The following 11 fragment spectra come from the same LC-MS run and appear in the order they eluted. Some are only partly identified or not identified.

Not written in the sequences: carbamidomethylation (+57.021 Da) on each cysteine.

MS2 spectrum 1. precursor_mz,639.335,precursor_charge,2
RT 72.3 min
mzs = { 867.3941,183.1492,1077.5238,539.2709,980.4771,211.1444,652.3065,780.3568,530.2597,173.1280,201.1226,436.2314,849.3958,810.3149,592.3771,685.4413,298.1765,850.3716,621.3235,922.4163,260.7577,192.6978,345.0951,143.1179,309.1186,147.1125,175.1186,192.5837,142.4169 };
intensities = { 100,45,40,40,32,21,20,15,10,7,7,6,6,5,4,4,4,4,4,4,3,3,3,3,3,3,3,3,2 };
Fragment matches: {"173.1280": "a2", "175.1186": "y1", "183.1492": "internal PL-CO", "201.1226": "b2", "211.1444": "internal PL", "298.1765": "b3", "436.2314": "y3", "530.2597": "y9-H2O^2", "539.2709": "y9^2", "652.3065": "y5", "780.3568": "y6", "849.3958": "y7-H2O", "850.3716": "y7-NH3", "867.3941": "y7", "980.4771": "y8", "1077.5238": "y9"}
Putative peptide: VTPLSQSEFNR
Probability: 90%
Bond coverage: 7 of 10
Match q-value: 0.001
Protein's organism: Bdellovibrio bacteriovorus
Order not fixed by the main ion series: V1-T2, S7-E8, F9-N10

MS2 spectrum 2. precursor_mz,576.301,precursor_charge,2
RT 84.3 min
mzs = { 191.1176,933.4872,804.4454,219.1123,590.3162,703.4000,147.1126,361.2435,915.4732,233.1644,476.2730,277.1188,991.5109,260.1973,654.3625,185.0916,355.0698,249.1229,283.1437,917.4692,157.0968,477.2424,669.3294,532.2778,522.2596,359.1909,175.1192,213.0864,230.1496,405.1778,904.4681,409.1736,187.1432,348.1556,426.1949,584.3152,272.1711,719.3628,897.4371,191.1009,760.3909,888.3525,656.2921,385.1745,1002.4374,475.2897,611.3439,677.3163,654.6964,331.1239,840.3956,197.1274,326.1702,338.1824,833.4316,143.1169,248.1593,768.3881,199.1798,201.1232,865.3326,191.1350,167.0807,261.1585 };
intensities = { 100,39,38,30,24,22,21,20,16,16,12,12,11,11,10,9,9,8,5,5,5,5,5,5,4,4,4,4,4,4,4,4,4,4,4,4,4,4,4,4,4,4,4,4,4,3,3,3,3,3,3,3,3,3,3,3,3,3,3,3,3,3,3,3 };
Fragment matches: {"147.1126": "y1", "191.1176": "a2", "219.1123": "b2", "249.1229": "internal FE-CO", "260.1973": "y2", "277.1188": "internal FE", "331.1239": "internal NN[+0.9840]T", "348.1556": "b3", "361.2435": "y3", "476.2730": "y4", "590.3162": "y5", "703.4000": "y6", "804.4454": "y7", "915.4732": "y8-H2O", "933.4872": "y8"}
Putative peptide: AFETLNN[+0.9840]TIK
Probability: 55%
Alternatives: AFETLN[+0.9840]NTIK - 45%
The fragments leave the site open.
Protein's organism: Bdellovibrio bacteriovorus

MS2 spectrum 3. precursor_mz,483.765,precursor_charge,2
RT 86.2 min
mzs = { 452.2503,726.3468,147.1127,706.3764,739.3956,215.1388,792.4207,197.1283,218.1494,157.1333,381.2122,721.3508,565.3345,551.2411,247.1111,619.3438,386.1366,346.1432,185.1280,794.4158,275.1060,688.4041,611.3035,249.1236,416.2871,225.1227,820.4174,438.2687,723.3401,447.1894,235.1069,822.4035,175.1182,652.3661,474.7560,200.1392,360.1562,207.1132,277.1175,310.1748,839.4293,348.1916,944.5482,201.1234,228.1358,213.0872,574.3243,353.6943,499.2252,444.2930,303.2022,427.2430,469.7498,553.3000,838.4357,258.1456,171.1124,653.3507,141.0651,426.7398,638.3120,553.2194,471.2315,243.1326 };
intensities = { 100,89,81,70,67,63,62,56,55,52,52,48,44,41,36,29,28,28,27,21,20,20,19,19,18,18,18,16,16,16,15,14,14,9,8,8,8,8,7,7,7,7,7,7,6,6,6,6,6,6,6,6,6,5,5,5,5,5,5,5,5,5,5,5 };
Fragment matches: {"147.1127": "y1", "200.1392": "a3", "228.1358": "b3", "258.1456": "internal GLS", "303.2022": "y3", "416.2871": "y4", "426.7398": "y8^2", "474.7560": "parent-H2O^2", "551.2411": "b6", "553.3000": "y5", "652.3661": "y6", "721.3508": "b8", "739.3956": "y7", "792.4207": "a9", "820.4174": "b9"}
Putative peptide: GGLSVDIGVK plus a sodium ion in place of a proton (+21.982 Da), site not determined
Probability: 90%

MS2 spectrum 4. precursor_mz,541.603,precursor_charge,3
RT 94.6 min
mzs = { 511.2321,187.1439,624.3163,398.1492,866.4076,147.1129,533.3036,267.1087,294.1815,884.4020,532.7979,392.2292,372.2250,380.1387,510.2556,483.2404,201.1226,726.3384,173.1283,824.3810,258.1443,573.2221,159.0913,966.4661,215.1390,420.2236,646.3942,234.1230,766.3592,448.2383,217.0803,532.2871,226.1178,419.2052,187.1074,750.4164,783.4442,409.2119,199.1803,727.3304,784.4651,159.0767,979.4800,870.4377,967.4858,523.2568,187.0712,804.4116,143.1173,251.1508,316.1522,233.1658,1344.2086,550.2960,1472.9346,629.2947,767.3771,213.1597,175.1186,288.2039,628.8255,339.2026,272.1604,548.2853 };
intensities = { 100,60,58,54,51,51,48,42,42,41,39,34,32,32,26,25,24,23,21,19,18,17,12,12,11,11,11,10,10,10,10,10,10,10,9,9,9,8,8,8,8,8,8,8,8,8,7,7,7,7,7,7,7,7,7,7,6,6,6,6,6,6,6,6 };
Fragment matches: {"147.1129": "y1", "159.0767": "internal GT", "217.0803": "internal TD", "267.1087": "b2", "272.1604": "internal IGT", "294.1815": "y2", "380.1387": "b3-H2O", "398.1492": "b3", "409.2119": "y3", "448.2383": "b8^2", "483.2404": "a4", "510.2556": "y4", "511.2321": "b4", "624.3163": "b5", "884.4020": "y8", "979.4800": "y9-H2O"}
Putative peptide: HEMIIIGTTDTDFK at M+2
Probability: 99%
Bond coverage: 10 of 13
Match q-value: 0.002
Order not fixed by the main ion series: H1-E2, G7-T8, T9-D10

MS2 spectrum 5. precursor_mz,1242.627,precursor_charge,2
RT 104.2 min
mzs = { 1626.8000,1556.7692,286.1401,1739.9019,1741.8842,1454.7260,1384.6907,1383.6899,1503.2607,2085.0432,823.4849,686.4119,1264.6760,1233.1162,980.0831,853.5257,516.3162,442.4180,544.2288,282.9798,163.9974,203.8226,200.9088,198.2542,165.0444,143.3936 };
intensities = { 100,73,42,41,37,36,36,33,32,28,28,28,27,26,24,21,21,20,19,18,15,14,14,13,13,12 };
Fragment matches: {"286.1401": "b3", "516.3162": "y5", "686.4119": "y7", "823.4849": "y8", "1233.1162": "parent-NH3^2", "1383.6899": "y13", "1384.6907": "y13 iso1", "1454.7260": "y14", "1626.8000": "y16", "1739.9019": "y17"}
Putative peptide: VADLNTEIATASEEQSHGIAQIGK at M+2
Probability: 90%
Bond coverage: 8 of 23
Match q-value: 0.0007
Protein's organism: Bdellovibrio bacteriovorus
Order not fixed by the main ion series: V1-D3, L4-E7, A9-T10, S12-S16, G18-I19, A20-K24

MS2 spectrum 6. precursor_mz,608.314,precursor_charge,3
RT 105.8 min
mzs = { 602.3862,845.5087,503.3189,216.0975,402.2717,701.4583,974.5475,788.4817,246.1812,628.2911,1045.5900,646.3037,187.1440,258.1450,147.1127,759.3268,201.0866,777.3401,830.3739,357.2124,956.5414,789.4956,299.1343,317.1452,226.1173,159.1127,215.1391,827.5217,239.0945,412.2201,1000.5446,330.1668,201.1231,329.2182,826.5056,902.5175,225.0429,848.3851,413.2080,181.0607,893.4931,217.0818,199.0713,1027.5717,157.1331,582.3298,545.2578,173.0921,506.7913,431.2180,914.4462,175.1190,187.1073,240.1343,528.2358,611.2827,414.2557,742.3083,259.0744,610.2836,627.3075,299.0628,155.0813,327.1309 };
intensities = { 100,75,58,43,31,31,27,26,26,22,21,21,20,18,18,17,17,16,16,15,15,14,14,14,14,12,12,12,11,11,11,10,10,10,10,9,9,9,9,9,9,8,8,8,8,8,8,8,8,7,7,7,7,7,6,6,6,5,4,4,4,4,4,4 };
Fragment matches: {"147.1127": "y1", "159.1127": "internal SV-CO", "173.0921": "internal AE-CO", "187.1073": "internal SV", "187.1440": "internal TL-CO", "199.0713": "b2-NH3", "201.0866": "internal AE", "201.1231": "internal VT", "215.1391": "internal TL", "216.0975": "b2", "217.0818": "internal DT", "240.1343": "internal VTG-H2O", "246.1812": "y2", "258.1450": "internal VTG", "299.1343": "b3-H2O", "317.1452": "b3", "330.1668": "internal TLD", "357.2124": "internal VVTG", "402.2717": "y4", "412.2201": "b4-H2O", "413.2080": "b4-NH3", "414.2557": "y9-H2O^2", "503.3189": "y5", "528.2358": "b5-NH3", "545.2578": "b5", "602.3862": "y6", "628.2911": "b6-H2O", "646.3037": "b6", "701.4583": "y7", "759.3268": "b7-H2O", "777.3401": "b7", "788.4817": "y8", "830.3739": "b8-H2O", "845.5087": "y9", "848.3851": "b8", "956.5414": "y10-H2O", "974.5475": "y10", "1027.5717": "y11-H2O", "1045.5900": "y11"}
Putative peptide: SQTLDTMAEGSVVTGVVK at M+1
Probability: 99%
Bond coverage: 14 of 17
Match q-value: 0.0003
Protein's organism: Bdellovibrio bacteriovorus
Order not fixed by the main ion series: S1-Q2, L4-D5, G15-V16

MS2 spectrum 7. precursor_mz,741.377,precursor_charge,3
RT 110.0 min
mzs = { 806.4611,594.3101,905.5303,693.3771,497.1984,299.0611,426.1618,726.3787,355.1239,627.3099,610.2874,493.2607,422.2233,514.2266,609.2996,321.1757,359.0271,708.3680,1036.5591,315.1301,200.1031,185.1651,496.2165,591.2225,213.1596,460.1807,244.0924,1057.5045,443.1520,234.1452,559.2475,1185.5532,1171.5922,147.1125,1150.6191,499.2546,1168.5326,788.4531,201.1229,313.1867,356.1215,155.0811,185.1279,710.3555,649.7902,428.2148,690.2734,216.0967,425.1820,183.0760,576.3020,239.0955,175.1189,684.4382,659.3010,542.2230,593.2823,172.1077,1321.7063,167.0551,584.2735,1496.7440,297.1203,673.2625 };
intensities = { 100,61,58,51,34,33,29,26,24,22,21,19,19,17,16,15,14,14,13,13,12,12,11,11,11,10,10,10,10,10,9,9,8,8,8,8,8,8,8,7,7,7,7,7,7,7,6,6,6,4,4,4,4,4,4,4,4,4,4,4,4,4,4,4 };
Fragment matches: {"147.1125": "y1", "172.1077": "a2", "183.0760": "b2-NH3", "185.1279": "internal AL", "185.1651": "internal LV-CO", "200.1031": "b2", "201.1229": "internal VT", "213.1596": "internal LV", "234.1452": "y2", "244.0924": "internal ADG", "297.1203": "b3-H2O", "313.1867": "internal GAAL", "315.1301": "b3", "321.1757": "y3", "355.1239": "b4-NH3", "422.2233": "y4", "425.1820": "b5-H2O", "426.1618": "b5-NH3", "493.2607": "y5", "496.2165": "b6-H2O", "497.1984": "b6-NH3", "514.2266": "b6", "576.3020": "y6-H2O", "594.3101": "y6", "609.2996": "b7-H2O", "610.2874": "b7-NH3", "627.3099": "b7", "693.3771": "y7", "708.3680": "b8-H2O", "726.3787": "b8", "788.4531": "y8-H2O", "806.4611": "y8", "905.5303": "y9", "1150.6191": "y11", "1168.5326": "b13-NH3", "1185.5532": "b13"}
Putative peptide: QADGAALVSSGNNMVLVTATSSK at M+1
Probability: 99%
Bond coverage: 16 of 22
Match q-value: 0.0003
Protein's organism: Bdellovibrio bacteriovorus
Order not fixed by the main ion series: Q1-A2, G4-A6, S9-N12

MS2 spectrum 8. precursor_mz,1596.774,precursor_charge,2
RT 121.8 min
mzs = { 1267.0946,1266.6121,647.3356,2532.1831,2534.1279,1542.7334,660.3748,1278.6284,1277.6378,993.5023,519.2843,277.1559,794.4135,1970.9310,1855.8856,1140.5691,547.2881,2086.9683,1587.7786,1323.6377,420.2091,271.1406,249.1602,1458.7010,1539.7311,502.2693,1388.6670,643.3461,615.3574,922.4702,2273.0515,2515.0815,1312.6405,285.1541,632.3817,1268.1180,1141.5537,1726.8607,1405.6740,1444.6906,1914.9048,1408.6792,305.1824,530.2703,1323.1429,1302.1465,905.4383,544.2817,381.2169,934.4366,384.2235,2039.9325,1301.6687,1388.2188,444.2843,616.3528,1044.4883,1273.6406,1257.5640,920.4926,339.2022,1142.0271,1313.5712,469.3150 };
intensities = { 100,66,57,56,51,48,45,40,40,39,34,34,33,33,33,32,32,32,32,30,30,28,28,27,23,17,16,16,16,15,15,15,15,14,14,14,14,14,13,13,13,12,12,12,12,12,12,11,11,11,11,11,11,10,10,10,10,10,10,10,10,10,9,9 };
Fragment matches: {"249.1602": "a2", "271.1406": "internal VGN", "277.1559": "b2", "285.1541": "internal GNL", "305.1824": "y3", "384.2235": "internal VGNL", "420.2091": "y4", "519.2843": "y5", "530.2703": "b5-NH3", "547.2881": "b5", "632.3817": "a6", "643.3461": "b6-NH3", "647.3356": "y7", "660.3748": "b6", "794.4135": "y8", "905.4383": "y9-NH3", "920.4926": "b8", "922.4702": "y9", "993.5023": "y10", "1140.5691": "y11", "1257.5640": "y23-H2O^2", "1266.6121": "y23^2", "1277.6378": "y12", "1323.1429": "y24^2", "1323.6377": "y24^2 iso1", "1388.6670": "y13-NH3", "1405.6740": "y13", "1408.6792": "y26^2", "1539.7311": "y28^2", "1542.7334": "y14", "1587.7786": "parent-NH3^2", "1726.8607": "y16", "1855.8856": "y17", "1914.9048": "b17", "1970.9310": "y18", "2532.1831": "y23"}
Putative peptide: LYVGNLPYSVDDEALHQHFAQFGAVDSAK at M+1
Probability: 99%
Bond coverage: 20 of 28
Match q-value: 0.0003
Order not fixed by the main ion series: G4-N5, P7-Y8, S9-D11, A14-L15, G23-A24, S27-K29

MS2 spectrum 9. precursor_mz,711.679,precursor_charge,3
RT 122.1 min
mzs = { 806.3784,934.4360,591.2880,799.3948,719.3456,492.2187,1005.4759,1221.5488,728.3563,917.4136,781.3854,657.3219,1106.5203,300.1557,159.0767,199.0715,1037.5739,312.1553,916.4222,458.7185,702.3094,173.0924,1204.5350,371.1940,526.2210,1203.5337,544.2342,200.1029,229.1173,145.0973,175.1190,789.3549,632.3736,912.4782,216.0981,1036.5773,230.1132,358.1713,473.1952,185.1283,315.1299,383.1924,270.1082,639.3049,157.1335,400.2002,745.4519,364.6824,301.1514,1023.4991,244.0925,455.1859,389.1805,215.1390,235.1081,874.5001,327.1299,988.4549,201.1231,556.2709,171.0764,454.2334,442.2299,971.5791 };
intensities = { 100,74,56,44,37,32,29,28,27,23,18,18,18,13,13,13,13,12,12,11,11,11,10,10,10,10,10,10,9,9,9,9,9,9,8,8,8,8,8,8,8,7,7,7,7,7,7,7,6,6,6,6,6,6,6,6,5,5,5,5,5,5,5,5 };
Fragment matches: {"145.0973": "internal TA-CO", "157.1335": "internal AL-CO", "159.0767": "b2", "173.0924": "internal TA", "175.1190": "y1", "185.1283": "internal AL", "200.1029": "internal AQ", "201.1231": "internal ID-CO", "216.0981": "internal QS", "229.1173": "internal ID", "230.1132": "b3", "244.0925": "internal QD", "300.1557": "internal DAL", "301.1514": "internal TAQ", "315.1299": "internal AQD", "358.1713": "b4", "371.1940": "internal DALA", "455.1859": "b5-H2O", "458.7185": "y8-H2O^2", "473.1952": "b5", "492.2187": "y4", "526.2210": "b6-H2O", "544.2342": "b6", "591.2880": "y5", "639.3049": "b7-H2O", "657.3219": "b7", "719.3456": "y6", "728.3563": "b8", "781.3854": "b9-H2O", "789.3549": "y7-NH3", "799.3948": "b9", "806.3784": "y7", "912.4782": "b10", "916.4222": "y8-H2O", "917.4136": "y8-NH3", "934.4360": "y8", "988.4549": "y9-NH3", "1005.4759": "y9", "1106.5203": "y10", "1203.5337": "y11-H2O", "1204.5350": "y11-H2O iso1", "1221.5488": "y11"}
Putative peptide: TGAQDALAAIDTAQSQVN[-17.0265]GYR
Probability: 70%
Alternatives: other - 30%

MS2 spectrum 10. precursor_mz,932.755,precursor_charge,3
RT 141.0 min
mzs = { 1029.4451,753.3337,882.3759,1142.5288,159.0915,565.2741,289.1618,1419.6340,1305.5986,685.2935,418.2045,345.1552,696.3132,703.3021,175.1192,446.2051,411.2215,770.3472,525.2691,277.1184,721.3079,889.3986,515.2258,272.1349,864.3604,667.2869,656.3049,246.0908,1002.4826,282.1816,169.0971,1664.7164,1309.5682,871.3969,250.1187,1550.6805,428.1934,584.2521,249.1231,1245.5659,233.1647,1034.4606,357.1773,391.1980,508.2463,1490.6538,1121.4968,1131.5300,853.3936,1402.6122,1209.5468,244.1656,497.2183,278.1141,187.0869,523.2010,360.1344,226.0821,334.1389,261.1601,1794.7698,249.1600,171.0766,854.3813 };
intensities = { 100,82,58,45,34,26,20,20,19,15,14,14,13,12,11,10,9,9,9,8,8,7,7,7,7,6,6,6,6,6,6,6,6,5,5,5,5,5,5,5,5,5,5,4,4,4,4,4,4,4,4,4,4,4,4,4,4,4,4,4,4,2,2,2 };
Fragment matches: {"159.0915": "immonium W", "169.0971": "internal PA", "175.1192": "y1", "233.1647": "internal LF-CO", "246.0908": "internal NM", "249.1231": "internal FE-CO", "250.1187": "internal NY-CO", "261.1601": "internal LF", "272.1349": "y2-NH3", "277.1184": "internal FE", "278.1141": "internal NY", "282.1816": "internal PAL", "289.1618": "y2", "334.1389": "internal FEG", "345.1552": "b3", "357.1773": "internal LEN", "360.1344": "internal NMN", "391.1980": "internal NYL", "411.2215": "internal PALE", "418.2045": "y3", "428.1934": "b4-H2O", "446.2051": "b4", "515.2258": "y8^2", "525.2691": "internal PALEN", "565.2741": "y4", "656.3049": "internal PALENM", "696.3132": "y5", "703.3021": "b7-H2O", "721.3079": "b7", "753.3337": "y6", "864.3604": "y7-H2O", "871.3969": "b9-H2O", "882.3759": "y7", "889.3986": "b9", "1002.4826": "b10", "1029.4451": "y8", "1131.5300": "b11", "1142.5288": "y9", "1245.5659": "b12", "1305.5986": "y10", "1402.6122": "y11-NH3", "1419.6340": "y11", "1490.6538": "b14", "1550.6805": "y12", "1664.7164": "y13"}
Putative peptide: TGWTSSTPALENMNYLFEGMFENR at M+1
Probability: 99%
Bond coverage: 18 of 23
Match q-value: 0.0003
Protein's organism: Bdellovibrio bacteriovorus
Order not fixed by the main ion series: T1-W3, S5-T7, P8-A9

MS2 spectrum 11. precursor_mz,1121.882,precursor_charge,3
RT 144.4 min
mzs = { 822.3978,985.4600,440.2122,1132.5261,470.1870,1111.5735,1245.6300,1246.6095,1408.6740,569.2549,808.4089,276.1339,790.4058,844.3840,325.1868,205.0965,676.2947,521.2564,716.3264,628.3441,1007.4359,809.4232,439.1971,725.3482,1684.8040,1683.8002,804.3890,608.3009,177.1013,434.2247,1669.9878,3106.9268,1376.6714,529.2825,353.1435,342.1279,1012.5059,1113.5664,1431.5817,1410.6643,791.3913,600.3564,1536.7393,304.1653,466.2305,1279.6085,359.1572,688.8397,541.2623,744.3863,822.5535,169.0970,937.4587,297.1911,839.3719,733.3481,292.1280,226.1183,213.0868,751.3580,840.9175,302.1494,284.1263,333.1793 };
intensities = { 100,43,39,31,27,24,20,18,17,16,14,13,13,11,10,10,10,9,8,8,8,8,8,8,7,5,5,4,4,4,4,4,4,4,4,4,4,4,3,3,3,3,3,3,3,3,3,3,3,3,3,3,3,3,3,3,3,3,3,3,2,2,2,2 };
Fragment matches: {"169.0970": "internal PA", "177.1013": "a2", "205.0965": "b2", "213.0868": "internal DP", "226.1183": "internal PAG", "276.1339": "internal FQ", "284.1263": "internal DPA", "292.1280": "internal QY", "302.1494": "internal PGF", "304.1653": "b3", "325.1868": "internal VPAG", "333.1793": "y3", "342.1279": "internal PDE", "434.2247": "y4", "439.1971": "internal FQY", "440.2122": "internal PAGVD", "470.1870": "internal PDEQ", "521.2564": "y5", "529.2825": "b6", "569.2549": "internal PDEQV", "628.3441": "b7", "716.3264": "internal PDEQVF", "725.3482": "y7", "804.3890": "y8-H2O", "822.3978": "y8", "985.4600": "y9", "1111.5735": "b12", "1132.5261": "y10", "1408.6740": "y12", "1536.7393": "y13", "1683.8002": "y14", "1684.8040": "y14 iso1"}
Putative peptide: GFVPAGVDPASIPDEQVFQYIFYPGFSTADK at M+1
Probability: 98%
Bond coverage: 15 of 30
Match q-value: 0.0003
Protein's organism: Bdellovibrio bacteriovorus
Order not fixed by the main ion series: G1-F2, P4-G6, D8-I12, P13-V17, Y20-I21, G25-F26, A29-K31

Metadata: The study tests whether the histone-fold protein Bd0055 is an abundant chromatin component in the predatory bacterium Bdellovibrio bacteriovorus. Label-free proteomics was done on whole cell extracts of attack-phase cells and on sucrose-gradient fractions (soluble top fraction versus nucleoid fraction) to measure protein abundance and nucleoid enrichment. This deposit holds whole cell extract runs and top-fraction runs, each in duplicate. Sample conditions: organism: Bdellovibrio bacteriovorus; material: cells; extract: whole cell extract; method: Q Exactive, HCD, 120 min gradient. Cleavage enzyme: trypsin. Fragmentation used: HCD.